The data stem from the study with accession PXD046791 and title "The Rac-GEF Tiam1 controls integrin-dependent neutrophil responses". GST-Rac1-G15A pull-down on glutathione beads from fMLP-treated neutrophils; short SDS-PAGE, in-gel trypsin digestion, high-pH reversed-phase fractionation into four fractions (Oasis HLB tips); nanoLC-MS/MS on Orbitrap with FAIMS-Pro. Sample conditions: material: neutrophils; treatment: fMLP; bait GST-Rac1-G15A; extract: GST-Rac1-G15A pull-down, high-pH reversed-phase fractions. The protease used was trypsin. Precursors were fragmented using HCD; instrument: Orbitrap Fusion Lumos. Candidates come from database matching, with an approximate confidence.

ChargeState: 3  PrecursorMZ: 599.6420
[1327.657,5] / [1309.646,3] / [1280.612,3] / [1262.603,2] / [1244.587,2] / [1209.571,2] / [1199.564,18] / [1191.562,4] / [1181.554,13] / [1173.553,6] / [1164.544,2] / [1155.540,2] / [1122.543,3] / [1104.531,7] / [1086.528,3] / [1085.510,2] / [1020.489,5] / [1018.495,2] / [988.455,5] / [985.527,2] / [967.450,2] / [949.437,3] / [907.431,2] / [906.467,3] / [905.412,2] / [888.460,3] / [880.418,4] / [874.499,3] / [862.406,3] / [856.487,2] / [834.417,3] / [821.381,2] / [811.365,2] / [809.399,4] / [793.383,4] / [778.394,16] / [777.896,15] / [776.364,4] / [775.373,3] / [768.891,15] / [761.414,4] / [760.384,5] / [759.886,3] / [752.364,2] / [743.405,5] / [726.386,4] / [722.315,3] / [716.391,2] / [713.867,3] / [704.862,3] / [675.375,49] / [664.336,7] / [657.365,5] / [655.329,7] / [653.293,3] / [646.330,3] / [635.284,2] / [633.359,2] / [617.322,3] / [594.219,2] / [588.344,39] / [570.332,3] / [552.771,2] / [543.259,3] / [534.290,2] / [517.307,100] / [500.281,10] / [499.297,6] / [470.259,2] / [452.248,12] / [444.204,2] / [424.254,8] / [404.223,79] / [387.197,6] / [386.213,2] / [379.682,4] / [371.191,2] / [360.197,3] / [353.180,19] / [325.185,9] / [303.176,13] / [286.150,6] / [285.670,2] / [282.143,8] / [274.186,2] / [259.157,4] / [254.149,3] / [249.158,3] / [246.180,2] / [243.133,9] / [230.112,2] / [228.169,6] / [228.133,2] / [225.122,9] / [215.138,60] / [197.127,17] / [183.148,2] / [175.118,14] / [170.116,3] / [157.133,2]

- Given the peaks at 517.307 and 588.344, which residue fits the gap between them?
  Gap: 71.037 | Match: alanine (A) | Residue mass: 71.037

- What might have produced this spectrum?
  {"EIGSVKYLECSALTQR": "high, 99%"}

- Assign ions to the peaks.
  y_1 at 175.118 | a_2 at 215.138 | b_2-H2O at 225.122 | int(VK) at 228.169 | int(TQ) at 230.112 | b_2 at 243.133 | y_4(2+) at 259.157 | b_3-H2O at 282.143 | y_5-H2O(2+) at 285.670 | y_2-NH3 at 286.150 | y_2 at 303.176 | y_3-H2O at 386.213 | y_3-NH3 at 387.197 | y_3 at 404.223 | y_4-H2O at 499.297 | y_4-NH3 at 500.281 | y_4 at 517.307 | int(KYLE) at 534.290 | b_10-H2O(2+) at 552.771 | y_5-H2O at 570.332 | y_5 at 588.344 | y_6-H2O at 657.365 | y_6 at 675.375 | b_7-NH3 at 760.384 | y_14-H2O(2+) at 768.891 | y_14(2+) at 777.896 | y_14(2+) M+1 at 778.394 | y_8 at 907.431 | b_10-H2O at 1104.531 | b_10 at 1122.543 | b_11-H2O at 1191.562 | b_11 at 1209.571 | b_12-H2O at 1262.603 | b_12 at 1280.612

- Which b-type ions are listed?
  b2, b10, b11 and b12.

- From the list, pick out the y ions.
  y1, y2, y3, y4, y5, y6, y8 and y14.

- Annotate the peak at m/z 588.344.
  At m/z 588.344: y_5, corresponding to the last 5 residues (ALTQR), charge 1+.